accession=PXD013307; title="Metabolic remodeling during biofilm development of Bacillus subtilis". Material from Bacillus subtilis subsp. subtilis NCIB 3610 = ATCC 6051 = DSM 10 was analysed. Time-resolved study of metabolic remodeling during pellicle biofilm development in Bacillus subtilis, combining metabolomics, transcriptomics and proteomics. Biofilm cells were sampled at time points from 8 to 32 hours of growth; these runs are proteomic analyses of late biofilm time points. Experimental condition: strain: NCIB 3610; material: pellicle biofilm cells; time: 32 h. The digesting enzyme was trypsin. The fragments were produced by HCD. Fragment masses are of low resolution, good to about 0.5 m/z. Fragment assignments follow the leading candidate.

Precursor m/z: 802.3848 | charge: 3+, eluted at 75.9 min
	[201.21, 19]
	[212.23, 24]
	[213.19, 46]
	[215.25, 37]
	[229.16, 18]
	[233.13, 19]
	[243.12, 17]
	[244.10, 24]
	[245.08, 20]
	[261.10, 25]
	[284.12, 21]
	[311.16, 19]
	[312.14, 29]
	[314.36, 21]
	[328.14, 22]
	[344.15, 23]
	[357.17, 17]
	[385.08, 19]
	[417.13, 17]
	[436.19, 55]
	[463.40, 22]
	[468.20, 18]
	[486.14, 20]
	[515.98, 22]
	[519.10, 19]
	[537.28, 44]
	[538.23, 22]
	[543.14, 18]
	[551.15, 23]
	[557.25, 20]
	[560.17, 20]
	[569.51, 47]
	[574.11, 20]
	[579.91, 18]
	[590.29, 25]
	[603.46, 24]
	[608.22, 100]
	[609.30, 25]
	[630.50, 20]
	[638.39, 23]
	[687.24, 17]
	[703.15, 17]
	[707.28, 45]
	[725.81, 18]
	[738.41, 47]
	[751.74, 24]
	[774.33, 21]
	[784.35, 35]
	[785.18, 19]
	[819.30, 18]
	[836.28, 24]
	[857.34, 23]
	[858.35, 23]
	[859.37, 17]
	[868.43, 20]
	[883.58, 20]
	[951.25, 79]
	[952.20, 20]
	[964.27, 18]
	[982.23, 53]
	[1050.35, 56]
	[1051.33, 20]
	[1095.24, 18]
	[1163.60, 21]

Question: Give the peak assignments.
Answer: 436.19 -> y4, 537.28 -> y5, 608.22 -> y6, 707.28 -> y7, 836.28 -> y8, 951.25 -> y9, 1050.35 -> y10, 1163.60 -> y11, 243.12 -> b2, 982.23 -> b8, 1095.24 -> b9, 519.10 -> y5-18, 385.08 -> b3-18, 486.14 -> b4-18, 964.27 -> b8-18, 819.30 -> y15^2+ or y8-17, 609.30 -> y6 isotope, 952.20 -> y9 isotope, 1051.33 -> y10 isotope

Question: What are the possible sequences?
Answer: ELC(+57.02)TTYDVLM(+15.99)IVDEVATGFGR
Chance of being right: 0.99